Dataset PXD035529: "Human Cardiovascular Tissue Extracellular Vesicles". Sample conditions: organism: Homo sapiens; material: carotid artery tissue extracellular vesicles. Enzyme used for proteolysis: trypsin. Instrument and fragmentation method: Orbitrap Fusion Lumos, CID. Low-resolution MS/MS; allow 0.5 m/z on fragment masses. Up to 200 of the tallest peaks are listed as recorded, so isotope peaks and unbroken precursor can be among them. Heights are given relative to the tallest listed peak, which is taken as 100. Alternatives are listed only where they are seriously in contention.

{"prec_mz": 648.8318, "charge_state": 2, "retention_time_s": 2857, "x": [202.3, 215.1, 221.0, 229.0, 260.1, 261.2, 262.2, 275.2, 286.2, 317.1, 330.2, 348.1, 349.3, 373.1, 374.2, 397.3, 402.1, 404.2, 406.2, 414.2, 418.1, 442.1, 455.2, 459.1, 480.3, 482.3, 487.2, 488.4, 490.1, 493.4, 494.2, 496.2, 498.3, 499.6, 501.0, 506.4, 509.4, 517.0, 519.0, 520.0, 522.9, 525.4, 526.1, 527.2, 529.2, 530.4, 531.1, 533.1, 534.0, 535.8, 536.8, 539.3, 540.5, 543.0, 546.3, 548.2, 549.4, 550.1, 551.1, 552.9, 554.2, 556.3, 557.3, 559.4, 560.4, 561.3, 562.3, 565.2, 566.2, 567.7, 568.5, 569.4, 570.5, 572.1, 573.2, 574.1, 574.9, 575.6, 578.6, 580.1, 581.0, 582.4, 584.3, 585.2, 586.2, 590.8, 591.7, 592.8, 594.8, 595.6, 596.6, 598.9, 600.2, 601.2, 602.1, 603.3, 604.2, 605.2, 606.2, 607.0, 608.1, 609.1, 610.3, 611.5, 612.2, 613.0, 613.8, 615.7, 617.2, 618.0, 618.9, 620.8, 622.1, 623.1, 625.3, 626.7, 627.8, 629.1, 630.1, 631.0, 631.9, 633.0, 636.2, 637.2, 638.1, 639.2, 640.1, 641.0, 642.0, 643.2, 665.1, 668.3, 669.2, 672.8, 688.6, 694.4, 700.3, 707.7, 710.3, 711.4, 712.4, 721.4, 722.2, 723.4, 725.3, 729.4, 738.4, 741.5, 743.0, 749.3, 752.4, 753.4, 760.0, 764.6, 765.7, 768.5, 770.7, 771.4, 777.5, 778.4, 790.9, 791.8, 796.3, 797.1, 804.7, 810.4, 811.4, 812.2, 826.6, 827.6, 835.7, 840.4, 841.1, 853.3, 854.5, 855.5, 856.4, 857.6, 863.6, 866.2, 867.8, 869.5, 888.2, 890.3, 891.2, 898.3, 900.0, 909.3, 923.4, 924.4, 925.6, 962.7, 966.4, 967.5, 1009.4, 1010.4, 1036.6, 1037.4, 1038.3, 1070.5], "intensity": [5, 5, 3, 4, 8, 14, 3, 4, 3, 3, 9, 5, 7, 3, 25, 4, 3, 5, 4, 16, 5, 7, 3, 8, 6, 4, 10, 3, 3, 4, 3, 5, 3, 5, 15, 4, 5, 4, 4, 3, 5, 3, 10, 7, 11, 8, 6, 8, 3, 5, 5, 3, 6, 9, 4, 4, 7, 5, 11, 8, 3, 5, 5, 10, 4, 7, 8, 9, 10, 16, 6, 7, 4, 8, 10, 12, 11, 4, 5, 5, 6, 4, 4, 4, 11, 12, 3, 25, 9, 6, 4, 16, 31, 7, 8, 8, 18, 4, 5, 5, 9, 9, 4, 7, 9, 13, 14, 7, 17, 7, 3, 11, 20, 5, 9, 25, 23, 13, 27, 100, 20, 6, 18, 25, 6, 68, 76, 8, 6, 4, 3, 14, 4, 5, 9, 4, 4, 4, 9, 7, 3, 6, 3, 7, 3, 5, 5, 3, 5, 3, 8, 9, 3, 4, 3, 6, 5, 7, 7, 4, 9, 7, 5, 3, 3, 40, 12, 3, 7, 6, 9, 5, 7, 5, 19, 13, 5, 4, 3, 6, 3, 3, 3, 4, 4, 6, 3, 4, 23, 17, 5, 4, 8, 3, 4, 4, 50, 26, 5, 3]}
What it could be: {"LM[+15.9949]LISM[+31.9898]ANDLK": "probable, 85%"}
Modifications: oxidation on M2 and dioxidation on M6
Error: +2.0 ppm
Matched intensity: 16%
Cleavages seen: 4 of 10
Source protein: Dehydrogenase/reductase SDR family member 7 (DHRS7, Q9Y394)
Residues: 272-282
Protein's organism: Homo sapiens
Measured neutral mass: 1295.649 Da
Stretches of unproven order: L1-M2, S5-D9, L10-K11
What each peak is: {"640.1": "p-18(2+)", "1036.6": "y9", "810.4": "y7", "374.2": "b3", "923.4": "y8", "924.4": "y8 iso1", "261.2": "b2", "811.4": "y7 iso1", "487.2": "b4", "260.1": "y2", "556.3": "b5-18", "488.4": "b4 iso1"}